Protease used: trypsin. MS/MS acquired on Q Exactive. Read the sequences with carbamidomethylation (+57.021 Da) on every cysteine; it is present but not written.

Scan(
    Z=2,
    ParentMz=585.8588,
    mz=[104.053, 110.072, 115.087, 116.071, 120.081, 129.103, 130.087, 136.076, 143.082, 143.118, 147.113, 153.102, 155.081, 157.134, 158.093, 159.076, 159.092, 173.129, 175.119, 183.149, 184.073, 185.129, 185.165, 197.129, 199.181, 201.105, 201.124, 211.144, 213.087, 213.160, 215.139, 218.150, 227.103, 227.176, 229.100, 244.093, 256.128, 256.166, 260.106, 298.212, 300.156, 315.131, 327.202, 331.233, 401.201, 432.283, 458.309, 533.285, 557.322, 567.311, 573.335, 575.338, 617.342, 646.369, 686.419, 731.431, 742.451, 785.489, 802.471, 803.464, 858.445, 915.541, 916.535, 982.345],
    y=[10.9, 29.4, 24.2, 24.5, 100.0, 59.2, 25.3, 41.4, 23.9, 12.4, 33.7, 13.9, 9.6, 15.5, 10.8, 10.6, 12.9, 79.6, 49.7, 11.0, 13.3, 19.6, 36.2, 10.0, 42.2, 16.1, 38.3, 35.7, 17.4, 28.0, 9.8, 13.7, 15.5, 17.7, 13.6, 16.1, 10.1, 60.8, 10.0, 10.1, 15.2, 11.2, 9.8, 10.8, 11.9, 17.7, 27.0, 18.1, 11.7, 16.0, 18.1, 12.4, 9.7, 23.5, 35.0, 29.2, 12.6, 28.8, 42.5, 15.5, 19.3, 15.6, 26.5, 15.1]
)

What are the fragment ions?
147.11: y1 +K, 218.15: y2 +A, 331.23: y3 +L, 432.28: y4 +T, 575.34: y5 +E[Methyl], 731.43: y7 +GV, 802.47: y8 +A, 143.08: b2 +AA, 256.17: b3 +L, 129.10: y1-H2O, 130.09: y1-NH3, 201.12: y2-NH3, 115.09: a2, 298.21: int. ALL, 300.16: int. GVE[Methyl], 401.20: int. GVE[Methyl]T

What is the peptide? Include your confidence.
AALLAGVE[Methyl]TLAK - 90%

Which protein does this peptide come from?
Heat shock protein 60 (hsp60, Q1K566), residues 37 to 48.

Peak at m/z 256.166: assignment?
The peak at m/z 256.166 belongs to b3, i.e. the first 3 residues (AAL), charge 1+.

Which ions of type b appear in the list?
b2 and b3.